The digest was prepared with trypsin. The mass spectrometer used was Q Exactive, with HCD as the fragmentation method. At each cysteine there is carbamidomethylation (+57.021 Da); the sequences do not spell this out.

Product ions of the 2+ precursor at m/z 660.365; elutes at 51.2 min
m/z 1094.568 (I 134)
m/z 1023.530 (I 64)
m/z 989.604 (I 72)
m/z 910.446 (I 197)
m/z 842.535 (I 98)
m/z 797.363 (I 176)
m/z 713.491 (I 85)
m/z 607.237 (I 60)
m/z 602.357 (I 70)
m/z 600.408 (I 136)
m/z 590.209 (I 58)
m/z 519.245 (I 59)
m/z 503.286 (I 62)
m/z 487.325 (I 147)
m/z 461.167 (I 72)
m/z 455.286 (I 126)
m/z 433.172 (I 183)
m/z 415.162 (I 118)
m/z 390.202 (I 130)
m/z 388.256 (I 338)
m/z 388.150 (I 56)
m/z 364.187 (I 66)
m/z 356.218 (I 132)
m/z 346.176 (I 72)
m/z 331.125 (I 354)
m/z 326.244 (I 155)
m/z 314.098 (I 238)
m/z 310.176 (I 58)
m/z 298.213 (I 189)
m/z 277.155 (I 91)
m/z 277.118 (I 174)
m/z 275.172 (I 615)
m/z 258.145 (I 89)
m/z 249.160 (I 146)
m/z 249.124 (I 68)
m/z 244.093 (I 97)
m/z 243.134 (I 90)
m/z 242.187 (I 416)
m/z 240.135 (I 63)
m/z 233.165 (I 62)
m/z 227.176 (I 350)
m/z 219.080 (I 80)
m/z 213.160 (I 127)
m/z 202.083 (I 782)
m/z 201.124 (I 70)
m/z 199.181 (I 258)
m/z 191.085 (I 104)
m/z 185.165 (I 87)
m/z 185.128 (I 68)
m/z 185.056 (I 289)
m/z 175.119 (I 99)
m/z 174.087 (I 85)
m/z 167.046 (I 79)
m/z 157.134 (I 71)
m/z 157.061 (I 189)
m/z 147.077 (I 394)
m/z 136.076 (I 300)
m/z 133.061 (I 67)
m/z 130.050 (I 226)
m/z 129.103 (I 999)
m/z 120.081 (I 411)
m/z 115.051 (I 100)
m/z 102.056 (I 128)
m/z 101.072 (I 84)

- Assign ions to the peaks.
  b2 202.083
y2 275.172
LK internal 242.187
immonium F 120.081
y1 147.077
b3 331.125
IL internal 227.176
y3 388.256
b2-17 185.056
IL-28 internal 199.181
b3-17 314.098
y1-17 130.050
EF internal 277.118
ILV internal 326.244
y4 487.325
y5 600.408
EIL internal 356.218
FEI internal 390.202
immonium E 102.056
LV internal 213.160
EILV internal 455.286
y7 842.535
NE internal 244.093
EI internal 243.134
y2-17 258.145
LV-28 internal 185.165
a2 174.087
y6 713.491
immonium Q 101.072
b4-17 461.167
y8 989.604
EF-28 internal 249.124
FEIL internal 503.286
b5 607.237
EFEI internal 519.245
b5-17 590.209

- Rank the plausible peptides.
  - SNEFEILVLKQ (prob. 99%)

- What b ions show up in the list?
  b2, b3 and b5.